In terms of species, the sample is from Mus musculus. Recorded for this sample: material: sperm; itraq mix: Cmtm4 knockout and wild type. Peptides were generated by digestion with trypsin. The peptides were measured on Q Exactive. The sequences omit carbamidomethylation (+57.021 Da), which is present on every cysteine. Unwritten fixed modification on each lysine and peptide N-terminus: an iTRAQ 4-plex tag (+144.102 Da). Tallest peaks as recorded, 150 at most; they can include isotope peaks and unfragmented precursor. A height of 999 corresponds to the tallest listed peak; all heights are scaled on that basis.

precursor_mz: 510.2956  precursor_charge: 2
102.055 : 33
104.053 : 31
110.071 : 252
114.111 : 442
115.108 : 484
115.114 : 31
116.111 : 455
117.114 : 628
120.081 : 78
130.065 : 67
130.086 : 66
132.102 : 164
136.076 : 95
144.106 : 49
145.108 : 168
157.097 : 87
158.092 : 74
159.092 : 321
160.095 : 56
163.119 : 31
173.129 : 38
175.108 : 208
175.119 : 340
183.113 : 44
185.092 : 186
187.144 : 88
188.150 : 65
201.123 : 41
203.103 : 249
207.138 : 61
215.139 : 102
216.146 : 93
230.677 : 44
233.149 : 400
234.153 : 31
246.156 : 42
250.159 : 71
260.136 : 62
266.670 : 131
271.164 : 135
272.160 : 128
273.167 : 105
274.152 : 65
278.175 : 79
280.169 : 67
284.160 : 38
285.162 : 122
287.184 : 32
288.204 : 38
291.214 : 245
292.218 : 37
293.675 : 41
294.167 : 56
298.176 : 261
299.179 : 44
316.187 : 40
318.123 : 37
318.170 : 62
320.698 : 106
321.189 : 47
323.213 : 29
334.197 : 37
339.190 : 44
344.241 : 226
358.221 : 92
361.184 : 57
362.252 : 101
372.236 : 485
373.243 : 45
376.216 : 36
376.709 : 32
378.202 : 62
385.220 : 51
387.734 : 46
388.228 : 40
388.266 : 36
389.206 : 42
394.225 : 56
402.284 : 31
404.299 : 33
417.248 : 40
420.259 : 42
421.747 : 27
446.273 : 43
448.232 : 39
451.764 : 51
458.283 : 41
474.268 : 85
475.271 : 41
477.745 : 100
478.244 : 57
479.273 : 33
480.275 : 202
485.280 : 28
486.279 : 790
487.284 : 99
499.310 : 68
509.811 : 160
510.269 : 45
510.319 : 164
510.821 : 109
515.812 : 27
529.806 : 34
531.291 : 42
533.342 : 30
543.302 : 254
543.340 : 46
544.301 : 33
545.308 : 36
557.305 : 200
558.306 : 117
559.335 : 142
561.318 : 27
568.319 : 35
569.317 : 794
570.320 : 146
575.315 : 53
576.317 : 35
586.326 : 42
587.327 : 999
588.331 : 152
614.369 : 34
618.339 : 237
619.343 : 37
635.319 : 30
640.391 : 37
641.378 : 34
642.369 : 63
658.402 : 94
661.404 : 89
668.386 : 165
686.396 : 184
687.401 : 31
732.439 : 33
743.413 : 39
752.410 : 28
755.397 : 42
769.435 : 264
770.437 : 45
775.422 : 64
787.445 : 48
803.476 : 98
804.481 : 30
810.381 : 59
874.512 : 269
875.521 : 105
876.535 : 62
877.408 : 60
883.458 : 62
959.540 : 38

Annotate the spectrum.
y1: 132.102
y2: 233.149
y3: 334.197
b1: 216.146
b2: 273.167
b3: 372.236
b4: 486.279
b5: 587.327
b6: 686.396
b7: 787.445
y2-H2O: 215.139
y3-H2O: 316.187
b5-H2O: 569.317
b6-H2O: 668.386
b7-H2O: 769.435
a1: 188.150
a3: 344.241
a4: 458.283
a5: 559.335
a6: 658.402
tag ion: 145.108
reporter ion: 114.111
reporter ion: 115.108
reporter ion: 115.114
reporter ion: 116.111
reporter ion: 117.114
y2 iso1: 234.153
b3 iso1: 373.243
b4 iso1: 487.284
b5-H2O iso1: 570.320
b5 iso1: 588.331
b6 iso1: 687.401
b7-H2O iso1: 770.437

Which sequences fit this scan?
AGVNTVTTL 99%

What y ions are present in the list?
y1, y2 and y3.

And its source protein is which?
Large ribosomal subunit protein eL8 (Rpl7a, P12970), residues 138 to 146 (other genes whose proteins hold it: 1).

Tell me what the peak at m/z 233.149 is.
m/z 233.149 = y2; the last 2 residues (TL), charge 1+.

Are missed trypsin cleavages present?
No site was missed.